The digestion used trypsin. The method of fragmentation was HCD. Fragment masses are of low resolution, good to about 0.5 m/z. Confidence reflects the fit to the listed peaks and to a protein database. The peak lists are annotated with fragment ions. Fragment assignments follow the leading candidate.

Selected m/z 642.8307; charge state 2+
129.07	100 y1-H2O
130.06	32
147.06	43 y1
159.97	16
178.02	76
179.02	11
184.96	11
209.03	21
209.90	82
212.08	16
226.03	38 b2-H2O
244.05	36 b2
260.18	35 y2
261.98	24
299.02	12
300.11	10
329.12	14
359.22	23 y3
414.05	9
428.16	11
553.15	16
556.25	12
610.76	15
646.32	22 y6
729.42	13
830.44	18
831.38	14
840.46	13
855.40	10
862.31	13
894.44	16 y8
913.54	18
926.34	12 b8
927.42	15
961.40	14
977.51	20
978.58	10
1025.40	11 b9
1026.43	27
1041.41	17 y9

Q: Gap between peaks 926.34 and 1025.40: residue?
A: The match is valine (V): gap 99.06, residue mass 99.07.

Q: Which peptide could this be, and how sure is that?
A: DKM[Oxidation]TM[Oxidation]STVVLK
Confidence: 0.99

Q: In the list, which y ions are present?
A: y1, y2, y3, y6, y8 and y9.

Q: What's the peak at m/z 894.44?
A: m/z 894.44: y8, the last 8 residues (TMSTVVLK), charge 1+.

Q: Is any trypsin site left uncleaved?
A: 1 missed, following K2.